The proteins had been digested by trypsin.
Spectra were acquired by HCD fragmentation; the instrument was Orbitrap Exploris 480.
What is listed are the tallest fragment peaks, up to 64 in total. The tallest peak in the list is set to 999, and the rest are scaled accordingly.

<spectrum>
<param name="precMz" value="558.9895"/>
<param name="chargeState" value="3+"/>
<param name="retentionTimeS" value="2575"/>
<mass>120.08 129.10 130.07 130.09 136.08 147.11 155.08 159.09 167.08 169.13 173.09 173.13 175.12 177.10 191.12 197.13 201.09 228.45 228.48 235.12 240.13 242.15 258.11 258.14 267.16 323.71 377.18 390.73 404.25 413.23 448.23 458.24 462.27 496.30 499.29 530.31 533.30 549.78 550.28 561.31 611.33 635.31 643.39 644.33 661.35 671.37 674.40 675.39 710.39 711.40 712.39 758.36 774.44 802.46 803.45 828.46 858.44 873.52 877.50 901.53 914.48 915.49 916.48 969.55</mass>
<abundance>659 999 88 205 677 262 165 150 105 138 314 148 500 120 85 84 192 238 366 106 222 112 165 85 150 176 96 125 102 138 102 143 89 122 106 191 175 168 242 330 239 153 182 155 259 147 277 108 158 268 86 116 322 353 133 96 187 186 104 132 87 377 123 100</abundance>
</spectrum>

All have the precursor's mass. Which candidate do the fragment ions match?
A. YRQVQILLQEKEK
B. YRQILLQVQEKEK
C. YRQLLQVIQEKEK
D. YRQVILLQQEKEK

C (YRQLLQVIQEKEK). The b and y ions that match come to 7 for A, 7 for B, 11 for C and 5 for D.

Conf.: 99%
Explained peaks: 129.10 (y1-18), 130.09 (y1-17), 136.08 (imm. Y), 147.11 (y1), 258.14 (y2-18), 404.25 (y3), 448.23 (b3), 499.29 (b8-17^2), 533.30 (y4), 561.31 (b4), 644.33 (y5-17), 661.35 (y5), 674.40 (b5), 774.44 (y6), 802.46 (b6), 873.52 (y7), 901.53 (b7)